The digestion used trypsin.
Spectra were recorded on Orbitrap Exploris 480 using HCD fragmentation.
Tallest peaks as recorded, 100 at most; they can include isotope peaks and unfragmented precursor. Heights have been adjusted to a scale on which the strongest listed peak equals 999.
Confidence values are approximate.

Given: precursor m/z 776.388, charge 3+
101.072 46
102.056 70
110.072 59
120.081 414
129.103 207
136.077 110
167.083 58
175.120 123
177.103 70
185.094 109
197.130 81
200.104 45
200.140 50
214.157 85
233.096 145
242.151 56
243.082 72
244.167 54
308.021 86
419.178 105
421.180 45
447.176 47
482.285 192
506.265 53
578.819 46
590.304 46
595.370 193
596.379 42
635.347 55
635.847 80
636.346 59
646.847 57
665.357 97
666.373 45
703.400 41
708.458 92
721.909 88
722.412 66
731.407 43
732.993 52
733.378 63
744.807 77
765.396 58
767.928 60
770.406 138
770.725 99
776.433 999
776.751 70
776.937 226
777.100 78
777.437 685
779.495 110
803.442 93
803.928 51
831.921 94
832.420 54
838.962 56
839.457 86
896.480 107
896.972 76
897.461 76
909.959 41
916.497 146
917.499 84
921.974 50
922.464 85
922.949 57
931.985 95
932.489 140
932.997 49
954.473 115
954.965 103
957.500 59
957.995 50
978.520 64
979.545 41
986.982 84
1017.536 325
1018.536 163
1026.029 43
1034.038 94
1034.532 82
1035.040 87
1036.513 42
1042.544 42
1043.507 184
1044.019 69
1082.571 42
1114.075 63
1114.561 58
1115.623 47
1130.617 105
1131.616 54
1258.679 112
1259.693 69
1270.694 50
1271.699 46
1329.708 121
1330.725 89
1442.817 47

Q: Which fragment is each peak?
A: 175.120 (y1); 244.167 (y4^2+); 731.407 (y6); 916.497 (y8); 1017.536 (y9); 1130.617 (y10); 1258.679 (y11); 1329.708 (y12); 665.357 (y12^2+); 1442.817 (y13); 721.909 (y13^2+); 803.442 (y14^2+); 838.962 (y15^2+); 896.480 (y16^2+); 931.985 (y17^2+); 1034.038 (y19^2+); 200.140 (y3-17^2+); 243.082 (b2-18); 447.176 (b4-18); 102.056 (a1); 233.096 (a2); 770.725 (p-17^3+); 101.072 (imm. Q); 120.081 (imm. F); 136.077 (imm. Y); 722.412 (y13^2+ M+1); 839.457 (y15^2+ M+1); 917.499 (y8 M+1); 932.489 (y17^2+ M+1); 932.997 (y17^2+ M+2); 1018.536 (y9 M+1); 1034.532 (y19^2+ M+1); 1035.040 (y19^2+ M+2); 1131.616 (y10 M+1)

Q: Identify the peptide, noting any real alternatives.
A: EMGFADAYLAQITGQDEAKIR (very high)

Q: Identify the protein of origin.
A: Carbamoyl phosphate synthase large chain (carB, A0A1M6BTE4, Desulfofundulus thermosubterraneus), residues 488 to 508.

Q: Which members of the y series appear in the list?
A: y1, y4, y6, y8, y9, y10, y11, y12, y13, y14, y15, y16, y17 and y19.

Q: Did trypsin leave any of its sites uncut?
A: Total missed: 1 (after K19).